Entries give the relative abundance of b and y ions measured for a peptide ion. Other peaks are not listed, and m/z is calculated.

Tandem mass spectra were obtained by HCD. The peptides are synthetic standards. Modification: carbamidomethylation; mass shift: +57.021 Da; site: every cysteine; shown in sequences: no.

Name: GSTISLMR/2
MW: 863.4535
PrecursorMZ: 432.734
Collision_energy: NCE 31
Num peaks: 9
145.0608 3 b(2)
175.1190 12 y(1)
246.1084 2 b(3)
306.1594 9 y(2)
310.1834 1 y(5)++
419.2435 12 y(3)
506.2755 100 y(4)
619.3596 33 y(5)
720.4073 14 y(6)

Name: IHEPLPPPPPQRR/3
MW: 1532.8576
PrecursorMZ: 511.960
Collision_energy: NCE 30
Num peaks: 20
175.1190 13 y(1)
251.1503 53 b(2)
327.1957 1 y(5)++
344.1949 4 b(6)++
375.7221 12 y(6)++
380.1928 47 b(3)
392.7213 2 b(7)++
424.2485 12 y(7)++
472.7749 84 y(8)++
477.2456 2 b(4)
529.3169 5 y(9)++
556.3314 2 y(4)
577.8433 100 y(10)++
590.3297 8 b(5)
642.3646 53 y(11)++
653.3842 6 y(5)
710.8940 2 y(12)++
750.4370 9 y(6)
847.4897 7 y(7)
944.5425 4 y(8)

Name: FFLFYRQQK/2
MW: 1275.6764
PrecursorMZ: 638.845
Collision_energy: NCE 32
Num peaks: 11
147.1128 39 y(1)
295.1441 100 b(2)
408.2282 23 b(3)
435.2350 15 y(6)++
491.7771 44 y(7)++
565.3113 29 y(8)++
722.3944 43 y(5)
869.4628 100 y(6)
982.5469 85 y(7)
1129.6152 10 y(8)
1130.5781 17 b(8)

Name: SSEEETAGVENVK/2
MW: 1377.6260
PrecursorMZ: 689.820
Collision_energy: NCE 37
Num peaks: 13
147.1128 46 y(1)
175.0713 46 b(2)
246.1812 29 y(2)
304.1139 24 b(3)
360.2242 64 y(3)
433.1565 16 b(4)
489.2667 71 y(4)
588.3351 17 y(5)
645.3566 100 y(6)
716.3937 68 y(7)
817.4414 81 y(8)
946.4840 35 y(9)
1075.5266 23 y(10)

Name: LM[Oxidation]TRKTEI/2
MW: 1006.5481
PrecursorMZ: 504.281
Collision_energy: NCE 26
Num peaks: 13
132.1019 5 y(1)
261.1267 6 b(2)
362.1922 3 y(3)
374.2127 9 b(6)++
438.7340 61 b(7)++
447.7393 100 y(7)++
490.2871 3 y(4)
518.2755 3 b(4)
646.3705 11 b(5)
747.4182 38 b(6)
747.4359 38 y(6)
876.4608 8 b(7)
894.4713 11 y(7)